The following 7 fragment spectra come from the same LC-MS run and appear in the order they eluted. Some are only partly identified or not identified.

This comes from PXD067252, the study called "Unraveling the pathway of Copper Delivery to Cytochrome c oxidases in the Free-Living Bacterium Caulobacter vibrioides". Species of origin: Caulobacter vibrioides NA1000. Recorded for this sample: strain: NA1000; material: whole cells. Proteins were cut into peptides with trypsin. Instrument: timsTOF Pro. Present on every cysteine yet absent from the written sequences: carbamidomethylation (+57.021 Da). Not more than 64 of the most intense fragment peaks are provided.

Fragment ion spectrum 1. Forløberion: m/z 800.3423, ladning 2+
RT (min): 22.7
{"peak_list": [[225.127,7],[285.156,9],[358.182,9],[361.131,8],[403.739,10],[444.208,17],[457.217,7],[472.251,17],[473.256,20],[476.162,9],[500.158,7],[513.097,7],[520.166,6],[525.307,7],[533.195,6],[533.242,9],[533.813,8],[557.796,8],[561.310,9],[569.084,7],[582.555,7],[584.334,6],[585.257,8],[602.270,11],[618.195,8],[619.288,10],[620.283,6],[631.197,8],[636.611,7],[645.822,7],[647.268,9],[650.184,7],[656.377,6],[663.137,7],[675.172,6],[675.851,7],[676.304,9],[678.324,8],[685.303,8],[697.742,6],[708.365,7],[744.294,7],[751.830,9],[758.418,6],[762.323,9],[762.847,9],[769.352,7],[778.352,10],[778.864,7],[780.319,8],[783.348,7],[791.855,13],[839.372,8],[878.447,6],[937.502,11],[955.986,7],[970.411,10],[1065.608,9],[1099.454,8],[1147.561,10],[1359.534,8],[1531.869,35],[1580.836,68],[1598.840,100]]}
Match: IQDSGEMYGM[Oxidation]PEAR (high, 90%)
Cleavages seen: 7 of 13
From protein: Zn-dependent hydrolase, glyoxalase II family (CCNA_01241, A0A0H3C7G9)
Taxon: Caulobacter vibrioides
Measured neutral mass: 1598.670 Da
Labelled peaks:
| m/z | ion |
|---|---|
| 472.251 | y4 |
| 619.288 | y5 +M[Oxidation] |
| 676.304 | y6 +G |
| 839.372 | y7 +Y |
| 970.411 | y8 +M |
| 1099.454 | y9 +E |
| 444.208 | b4 |

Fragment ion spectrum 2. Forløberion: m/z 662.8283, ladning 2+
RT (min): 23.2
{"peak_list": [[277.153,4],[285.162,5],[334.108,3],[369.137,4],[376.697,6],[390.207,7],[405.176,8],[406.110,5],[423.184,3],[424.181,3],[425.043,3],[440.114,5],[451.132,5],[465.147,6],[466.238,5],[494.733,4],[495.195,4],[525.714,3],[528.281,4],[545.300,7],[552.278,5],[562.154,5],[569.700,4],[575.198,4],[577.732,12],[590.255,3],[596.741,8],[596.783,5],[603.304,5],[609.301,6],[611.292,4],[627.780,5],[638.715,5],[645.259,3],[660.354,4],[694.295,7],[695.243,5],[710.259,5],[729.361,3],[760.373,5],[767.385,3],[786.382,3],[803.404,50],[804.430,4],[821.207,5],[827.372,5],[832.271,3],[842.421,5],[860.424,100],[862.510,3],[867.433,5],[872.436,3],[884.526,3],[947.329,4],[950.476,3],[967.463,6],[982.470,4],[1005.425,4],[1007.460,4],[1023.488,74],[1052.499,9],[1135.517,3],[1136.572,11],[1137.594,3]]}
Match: TSIYGGSNEIQR (high, 90%)
Cleavages seen: 5 of 11
Measured neutral mass: 1323.642 Da
Labelled peaks:
| m/z | ion |
|---|---|
| 545.300 | y4 |
| 803.404 | y7 +GSN |
| 860.424 | y8 +G |
| 1023.488 | y9 +Y |
| 1136.572 | y10 +I |
| 528.281 | y4-NH3 |
| 729.361 | y6-NH3 |
| 786.382 | y7-NH3 |
| 842.421 | y8-H2O |
| 603.304 | y11-H2O(2+) |
| 277.153 | int. IY |

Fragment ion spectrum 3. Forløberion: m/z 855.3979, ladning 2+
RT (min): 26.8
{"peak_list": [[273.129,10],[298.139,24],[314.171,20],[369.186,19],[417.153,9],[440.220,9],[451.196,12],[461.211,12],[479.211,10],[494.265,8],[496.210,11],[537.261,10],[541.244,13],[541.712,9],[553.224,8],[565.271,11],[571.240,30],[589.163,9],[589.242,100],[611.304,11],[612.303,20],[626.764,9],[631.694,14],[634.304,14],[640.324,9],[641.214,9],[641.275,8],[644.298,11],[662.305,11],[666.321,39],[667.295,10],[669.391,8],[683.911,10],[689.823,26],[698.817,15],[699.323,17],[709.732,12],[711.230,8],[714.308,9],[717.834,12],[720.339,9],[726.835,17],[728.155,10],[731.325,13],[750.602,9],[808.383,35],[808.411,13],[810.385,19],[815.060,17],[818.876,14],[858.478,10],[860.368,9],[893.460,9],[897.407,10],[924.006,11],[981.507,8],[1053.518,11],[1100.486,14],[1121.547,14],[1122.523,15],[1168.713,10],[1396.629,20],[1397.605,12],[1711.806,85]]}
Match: ELAPEAPAAEAAPESAEG (high, 90%)
Cleavages seen: 5 of 17
From protein: Small ribosomal subunit protein uS2 (rpsB, B8GWS3)
Taxon: Caulobacter vibrioides
Measured neutral mass: 1708.781 Da
Labelled peaks:
| m/z | ion |
|---|---|
| 589.242 | y6 |
| 731.325 | y8 +AA |
| 860.368 | y9 +E |
| 1396.629 | y15 |
| 314.171 | b3 +ELA |
| 611.304 | b6 +PEA |
| 1121.547 | b12 |
| 571.240 | y6-H2O |
| 298.139 | int. APE |

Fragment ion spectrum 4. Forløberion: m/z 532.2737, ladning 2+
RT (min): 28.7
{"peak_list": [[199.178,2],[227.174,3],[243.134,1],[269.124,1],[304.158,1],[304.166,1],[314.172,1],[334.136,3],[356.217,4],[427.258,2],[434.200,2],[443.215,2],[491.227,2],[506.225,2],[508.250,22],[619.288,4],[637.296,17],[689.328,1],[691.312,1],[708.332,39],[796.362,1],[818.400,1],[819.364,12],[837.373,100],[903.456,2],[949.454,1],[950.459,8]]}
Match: LIEAEGFER (very high, 99%)
Cleavages seen: 6 of 8
From protein: 2-oxoglutarate dehydrogenase E1 component (sucA, A0A0H3C4B5)
Taxon: Caulobacter vibrioides
Measured neutral mass: 1062.533 Da
Labelled peaks:
| m/z | ion |
|---|---|
| 304.158 | y2 +ER |
| 508.250 | y4 +GF |
| 637.296 | y5 +E |
| 708.332 | y6 +A |
| 837.373 | y7 +E |
| 950.459 | y8 +I |
| 227.174 | b2 +LI |
| 356.217 | b3 +E |
| 427.258 | b4 +A |
| 434.200 | y3-NH3 |
| 491.227 | y4-NH3 |
| 619.288 | y5-H2O |
| 691.312 | y6-NH3 |
| 819.364 | y7-H2O |
| 199.178 | a2 |
| 243.134 | int. IE |
| 314.172 | int. IEA |
| 443.215 | int. IEAE |

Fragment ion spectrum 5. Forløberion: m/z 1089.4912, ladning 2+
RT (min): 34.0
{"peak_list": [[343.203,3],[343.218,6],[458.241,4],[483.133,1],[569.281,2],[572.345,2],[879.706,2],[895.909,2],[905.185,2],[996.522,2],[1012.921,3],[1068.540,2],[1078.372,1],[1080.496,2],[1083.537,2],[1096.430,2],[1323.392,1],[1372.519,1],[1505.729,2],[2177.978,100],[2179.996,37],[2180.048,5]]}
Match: AERPDYGWLSEETADDPAR (low, 60%)
Measured neutral mass: 2176.968 Da
Labelled peaks:
| m/z | ion |
|---|---|
| 343.203 | y3 +PAR |
| 458.241 | y4 +D |
| 1080.496 | precursor-H2O(2+) |
| 2177.978 | precursor |

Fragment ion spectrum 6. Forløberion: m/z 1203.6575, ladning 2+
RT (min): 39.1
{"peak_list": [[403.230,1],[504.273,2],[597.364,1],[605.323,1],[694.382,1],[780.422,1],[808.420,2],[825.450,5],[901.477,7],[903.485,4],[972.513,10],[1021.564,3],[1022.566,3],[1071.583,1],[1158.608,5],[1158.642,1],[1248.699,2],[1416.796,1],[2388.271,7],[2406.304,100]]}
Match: LAGELLNNPVQVSVAPQATTVER (high, 90%)
Cleavages seen: 10 of 22
From protein: DEAD-box ATP-dependent RNA helicase RhpA (CCNA_00878, A0A0H3C5T6)
Taxon: Caulobacter vibrioides
Measured neutral mass: 2405.300 Da
Labelled peaks:
| m/z | ion |
|---|---|
| 403.230 | y3 +VER |
| 504.273 | y4 +T |
| 605.323 | y5 +T |
| 901.477 | y8 +PQA |
| 972.513 | y9 +A |
| 1071.583 | y10 +V |
| 1158.608 | y11 +S |
| 597.364 | b6 |
| 825.450 | b8 +NN |
| 1021.564 | b10 +PV |
| 1248.699 | b12 +QV |
| 694.382 | b7-NH3 |
| 808.420 | b8-NH3 |
| 1416.796 | b14-H2O |
| 2406.304 | precursor |
| 1022.566 | b10 13C |

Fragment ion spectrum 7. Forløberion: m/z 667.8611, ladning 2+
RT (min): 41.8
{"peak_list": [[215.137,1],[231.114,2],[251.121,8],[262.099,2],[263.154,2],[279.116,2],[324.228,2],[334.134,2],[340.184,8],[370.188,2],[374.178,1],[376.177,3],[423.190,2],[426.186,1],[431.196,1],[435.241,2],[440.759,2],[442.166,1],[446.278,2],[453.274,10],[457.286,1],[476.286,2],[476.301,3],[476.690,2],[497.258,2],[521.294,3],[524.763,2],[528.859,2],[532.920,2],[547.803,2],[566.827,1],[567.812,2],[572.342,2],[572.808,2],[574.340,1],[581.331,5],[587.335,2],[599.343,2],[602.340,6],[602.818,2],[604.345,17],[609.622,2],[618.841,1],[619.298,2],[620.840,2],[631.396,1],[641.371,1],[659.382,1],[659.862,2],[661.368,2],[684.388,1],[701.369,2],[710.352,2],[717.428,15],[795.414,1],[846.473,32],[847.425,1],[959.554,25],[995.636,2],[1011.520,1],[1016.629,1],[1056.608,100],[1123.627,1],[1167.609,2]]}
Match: MFPLEIQTLSR (very high, 99%)
Cleavages seen: 7 of 10
From protein: Competence/damage-inducible protein CinA (CCNA_01811, A0A0H3C959)
Taxon: Caulobacter vibrioides
Measured neutral mass: 1333.708 Da
Labelled peaks:
| m/z | ion |
|---|---|
| 476.286 | y4 |
| 604.345 | y5 +Q |
| 717.428 | y6 +I |
| 846.473 | y7 +E |
| 959.554 | y8 +L |
| 1056.608 | y9 +P |
| 602.340 | y10(2+) +F |
| 279.116 | b2 +MF |
| 251.121 | a2 |
| 453.274 | int. PLEI |
| 581.331 | int. PLEIQ |